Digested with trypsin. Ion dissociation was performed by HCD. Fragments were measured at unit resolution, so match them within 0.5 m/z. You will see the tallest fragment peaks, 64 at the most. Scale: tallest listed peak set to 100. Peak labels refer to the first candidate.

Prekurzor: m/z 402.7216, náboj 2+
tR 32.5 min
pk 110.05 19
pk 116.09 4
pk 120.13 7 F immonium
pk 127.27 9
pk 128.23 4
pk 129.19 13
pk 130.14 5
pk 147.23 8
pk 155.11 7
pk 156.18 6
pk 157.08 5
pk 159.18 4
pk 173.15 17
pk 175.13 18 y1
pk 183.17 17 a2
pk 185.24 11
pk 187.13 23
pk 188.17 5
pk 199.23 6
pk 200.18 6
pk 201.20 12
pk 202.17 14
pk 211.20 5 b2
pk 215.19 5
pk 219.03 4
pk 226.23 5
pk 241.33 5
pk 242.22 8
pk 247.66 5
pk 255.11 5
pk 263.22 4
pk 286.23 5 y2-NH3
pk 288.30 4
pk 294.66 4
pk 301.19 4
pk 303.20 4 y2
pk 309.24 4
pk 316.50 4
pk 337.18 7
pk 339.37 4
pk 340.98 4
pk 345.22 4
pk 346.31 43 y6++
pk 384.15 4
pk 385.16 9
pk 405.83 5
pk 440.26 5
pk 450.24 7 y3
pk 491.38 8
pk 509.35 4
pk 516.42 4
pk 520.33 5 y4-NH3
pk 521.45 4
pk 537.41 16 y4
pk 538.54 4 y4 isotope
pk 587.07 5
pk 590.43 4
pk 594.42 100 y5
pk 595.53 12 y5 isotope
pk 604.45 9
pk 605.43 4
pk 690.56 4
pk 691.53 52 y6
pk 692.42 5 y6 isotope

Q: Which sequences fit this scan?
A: IPGSFQR - 99%

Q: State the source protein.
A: Polyribonucleotide nucleotidyltransferase (pnp, Q9RSR1), residues 71 to 77.

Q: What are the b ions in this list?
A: b2.

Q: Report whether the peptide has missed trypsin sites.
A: Zero.